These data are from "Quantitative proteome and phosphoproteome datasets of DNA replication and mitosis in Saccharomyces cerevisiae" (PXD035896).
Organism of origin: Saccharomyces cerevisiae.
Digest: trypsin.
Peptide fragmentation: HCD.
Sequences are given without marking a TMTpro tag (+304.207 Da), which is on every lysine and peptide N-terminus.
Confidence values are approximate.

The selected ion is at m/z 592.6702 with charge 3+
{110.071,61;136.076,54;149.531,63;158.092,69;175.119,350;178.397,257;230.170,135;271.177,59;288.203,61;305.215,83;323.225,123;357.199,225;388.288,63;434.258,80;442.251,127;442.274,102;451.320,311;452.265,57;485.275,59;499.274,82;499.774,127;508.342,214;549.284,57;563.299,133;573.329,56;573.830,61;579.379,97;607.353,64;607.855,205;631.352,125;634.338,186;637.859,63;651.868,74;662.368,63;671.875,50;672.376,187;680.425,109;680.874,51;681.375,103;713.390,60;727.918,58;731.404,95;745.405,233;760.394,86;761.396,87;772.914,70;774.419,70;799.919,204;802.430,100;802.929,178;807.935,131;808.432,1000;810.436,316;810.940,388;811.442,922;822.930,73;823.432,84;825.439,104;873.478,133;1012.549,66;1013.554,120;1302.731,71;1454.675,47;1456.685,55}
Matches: {"EEAIRLEQSQLR": "99%"}
Chemical formula: C69[13C]7H131N21[15N]2O25; Precursor mass error: +1.4 ppm; Share of listed intensity explained: 19%; Protein match: U3 small nucleolar RNA-associated protein 16 (BUD21, Q08492); Protein positions: 71-82
Annotated peaks:
  175.12 y1
  288.20 y2
  631.35 y5
  760.39 y6
  873.48 y7
  607.35 y10++
  671.88 y11++
  434.26 b1
  563.30 b2
  634.34 b3
  452.27 b5++
  573.33 b7++
  680.87 b9++
  158.09 y1-NH3
  271.18 y2-NH3
  1012.55 y8-NH3
  305.22 intact tag
  573.83 b7++ M+1